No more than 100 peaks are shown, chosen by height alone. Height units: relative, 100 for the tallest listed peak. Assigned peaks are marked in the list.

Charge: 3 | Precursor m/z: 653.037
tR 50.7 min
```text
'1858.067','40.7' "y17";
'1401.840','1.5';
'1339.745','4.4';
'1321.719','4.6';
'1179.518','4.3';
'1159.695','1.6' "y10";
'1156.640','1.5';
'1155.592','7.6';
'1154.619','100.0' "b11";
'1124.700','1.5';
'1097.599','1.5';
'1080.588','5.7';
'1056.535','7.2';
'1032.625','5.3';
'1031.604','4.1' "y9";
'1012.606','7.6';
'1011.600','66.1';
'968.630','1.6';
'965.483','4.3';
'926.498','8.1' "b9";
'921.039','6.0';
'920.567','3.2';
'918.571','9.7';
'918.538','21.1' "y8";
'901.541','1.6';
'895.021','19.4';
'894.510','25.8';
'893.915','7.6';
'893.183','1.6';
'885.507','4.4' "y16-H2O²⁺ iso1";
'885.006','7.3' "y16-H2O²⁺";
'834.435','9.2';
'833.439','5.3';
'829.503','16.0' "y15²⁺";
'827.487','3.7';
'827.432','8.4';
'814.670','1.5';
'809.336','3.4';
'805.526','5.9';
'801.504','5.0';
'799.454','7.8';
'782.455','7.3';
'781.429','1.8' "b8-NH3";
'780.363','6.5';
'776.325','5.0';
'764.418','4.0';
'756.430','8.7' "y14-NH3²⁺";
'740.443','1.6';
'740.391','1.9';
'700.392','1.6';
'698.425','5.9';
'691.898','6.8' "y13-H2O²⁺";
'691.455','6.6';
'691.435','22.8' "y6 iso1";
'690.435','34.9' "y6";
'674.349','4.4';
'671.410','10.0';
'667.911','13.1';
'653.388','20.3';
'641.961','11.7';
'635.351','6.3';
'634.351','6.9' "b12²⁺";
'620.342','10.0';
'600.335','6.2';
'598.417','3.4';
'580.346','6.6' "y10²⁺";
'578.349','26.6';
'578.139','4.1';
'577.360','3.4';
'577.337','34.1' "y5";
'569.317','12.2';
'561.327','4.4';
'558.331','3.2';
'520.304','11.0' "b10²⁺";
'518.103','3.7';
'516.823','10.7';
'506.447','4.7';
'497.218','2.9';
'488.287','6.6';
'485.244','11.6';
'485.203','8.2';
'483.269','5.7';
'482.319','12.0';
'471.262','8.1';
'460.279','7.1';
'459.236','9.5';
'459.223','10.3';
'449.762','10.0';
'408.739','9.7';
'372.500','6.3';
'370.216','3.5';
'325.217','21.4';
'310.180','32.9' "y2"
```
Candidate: VAEEKLGAQLDILAPVKY
Conf.: probable
PTMs: none | Chemical formula: C90H149N21O27 | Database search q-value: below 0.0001 | Neutral mass: 1956.089 Da

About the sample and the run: Sample organism: Arabidopsis thaliana. Experimental condition: material: seedlings; time: 10 days; extract: anti-GFP immunoprecipitation. The proteins underwent trypsin digestion. Instrument used: timsTOF Pro. Fragmentation used: CID.